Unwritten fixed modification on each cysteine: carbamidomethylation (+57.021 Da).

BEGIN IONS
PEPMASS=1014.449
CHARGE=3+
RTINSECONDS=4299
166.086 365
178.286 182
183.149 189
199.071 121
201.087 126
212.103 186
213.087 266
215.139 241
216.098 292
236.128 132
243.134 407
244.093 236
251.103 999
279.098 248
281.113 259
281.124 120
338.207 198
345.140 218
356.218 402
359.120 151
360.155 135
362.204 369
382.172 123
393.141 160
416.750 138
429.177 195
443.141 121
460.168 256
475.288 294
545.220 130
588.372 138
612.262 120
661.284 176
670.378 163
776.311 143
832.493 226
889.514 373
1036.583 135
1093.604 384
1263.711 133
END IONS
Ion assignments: 166.086 [y1+]; 281.113 [y2+]; 243.134 [b2+]; 356.218 [b3+]; 670.378 [b6+]; 338.207 [b3-H2O+]; 215.139 [a2+]; 345.140 [ETN internal]; 359.120 [NED internal]; 360.155 [PDF internal]; 460.168 [TNED internal]; 612.262 [PNSTPD internal]; 661.284 [PDFSVD internal]
Interpretation: ELLLSNPNSTPDFSVDDSEGVAETNEDF
Probability: 60%
Measured neutral mass: 3040.325 Da

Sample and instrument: Taxon: Escherichia coli. Proteins were digested with trypsin. Measurements were performed with Orbitrap Fusion Lumos as the instrument.